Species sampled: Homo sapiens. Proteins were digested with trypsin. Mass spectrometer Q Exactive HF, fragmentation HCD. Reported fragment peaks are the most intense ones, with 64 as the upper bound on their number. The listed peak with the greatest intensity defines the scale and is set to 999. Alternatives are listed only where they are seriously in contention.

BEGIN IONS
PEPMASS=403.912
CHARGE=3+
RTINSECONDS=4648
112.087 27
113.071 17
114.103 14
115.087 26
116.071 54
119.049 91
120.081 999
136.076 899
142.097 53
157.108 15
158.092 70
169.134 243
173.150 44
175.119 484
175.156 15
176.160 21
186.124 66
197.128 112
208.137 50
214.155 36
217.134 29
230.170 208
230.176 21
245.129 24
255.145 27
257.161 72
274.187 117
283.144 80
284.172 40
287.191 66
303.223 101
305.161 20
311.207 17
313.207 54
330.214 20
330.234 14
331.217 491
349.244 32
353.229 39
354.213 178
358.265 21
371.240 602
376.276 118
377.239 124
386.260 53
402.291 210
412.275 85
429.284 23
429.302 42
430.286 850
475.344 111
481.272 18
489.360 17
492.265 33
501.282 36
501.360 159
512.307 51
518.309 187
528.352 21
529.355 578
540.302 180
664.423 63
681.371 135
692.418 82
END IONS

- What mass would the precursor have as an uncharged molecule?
  A neutral mass of 1208.714 Da follows from (m/z − 1.00728) × 3.

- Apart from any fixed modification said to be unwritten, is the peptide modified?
  Yes, the following: a TMT 6/10/11-plex tag on the N-terminus.

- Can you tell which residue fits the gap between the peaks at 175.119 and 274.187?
  A difference of 99.068 is observed; it matches valine (V), residue mass 99.068.

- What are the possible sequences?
  (+229.16)-TVVYFPVR
How sure: 99%
Also possible: none

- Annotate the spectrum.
  * 112.087 = immonium R-17
* 120.081 = immonium F
* 136.076 = immonium Y
* 157.108 = y1-18
* 158.092 = y1-17
* 169.134 = int(PV-28)
* 175.119 = y1
* 186.124 = y3^2
* 197.128 = int(PV)
* 217.134 = int(FP-28)
* 230.170 = whole tag
* 245.129 = int(FP)
* 257.161 = y2-17
* 274.187 = y2
* 303.223 = a1
* 331.217 = b1
* 353.229 = y3-18
* 354.213 = y3-17
* 371.240 = y3
* 402.291 = a2
* 412.275 = b2-18
* 430.286 = b2
* 501.282 = y4-17
* 501.360 = a3
* 518.309 = y4
* 529.355 = b3
* 664.423 = a4
* 681.371 = y5
* 692.418 = b4